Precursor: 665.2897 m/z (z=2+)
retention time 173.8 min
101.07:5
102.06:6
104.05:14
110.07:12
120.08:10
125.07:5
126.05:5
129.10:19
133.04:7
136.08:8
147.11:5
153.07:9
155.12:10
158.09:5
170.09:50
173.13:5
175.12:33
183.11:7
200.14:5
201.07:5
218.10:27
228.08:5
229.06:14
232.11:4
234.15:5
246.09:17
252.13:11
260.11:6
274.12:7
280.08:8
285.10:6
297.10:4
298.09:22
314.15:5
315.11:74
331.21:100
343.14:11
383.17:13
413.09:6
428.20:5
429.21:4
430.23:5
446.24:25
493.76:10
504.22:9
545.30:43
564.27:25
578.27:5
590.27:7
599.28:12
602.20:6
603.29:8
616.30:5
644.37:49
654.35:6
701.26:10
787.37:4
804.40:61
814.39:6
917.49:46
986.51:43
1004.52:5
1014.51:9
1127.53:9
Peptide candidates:
#1 NMS(+79.97)LC(+57.02)VVDGVR (prob. 0.99)
Modifications: phosphorylation on S3 and carbamidomethylation on C5; Molecular formula: C50H89N16O20PS2; Calculated mass: 1328.5618 Da; Precursor error: +2.3 ppm; Bonds covered: 8 of 10; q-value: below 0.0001; Residues the ladder does not order: N1-M2, G9-V10
Identified fragments:
y1: 175.12
y3: 331.21
y4: 446.24
y5: 545.30
y6: 644.37
y7: 804.40
y8: 917.49
b2: 246.09
b3: 413.09
y1-NH3: 158.09
y4-NH3: 429.21
y9-H3PO4: 986.51
y9-H3PO4^2: 493.76
b2-H2O: 228.08
b2-NH3: 229.06
b3-H3PO4: 315.11
b4-H3PO4: 428.20
a2: 218.10
precursor-H3PO4^2: 616.30
internal-C(+57.02)V-CO: 232.11
internal-C(+57.02)V: 260.11
internal-LC(+57.02): 274.12
imm(M): 104.05
imm(C(cam)): 133.04

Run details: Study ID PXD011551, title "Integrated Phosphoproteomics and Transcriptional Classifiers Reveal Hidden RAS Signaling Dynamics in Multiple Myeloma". The sample comes from Homo sapiens. The sample: health: multiple myeloma; strain: AMO-1; extract: phosphopeptide enrichment (Fe3+-IMAC). Digestion: trypsin. Setup: Q Exactive Plus, HCD.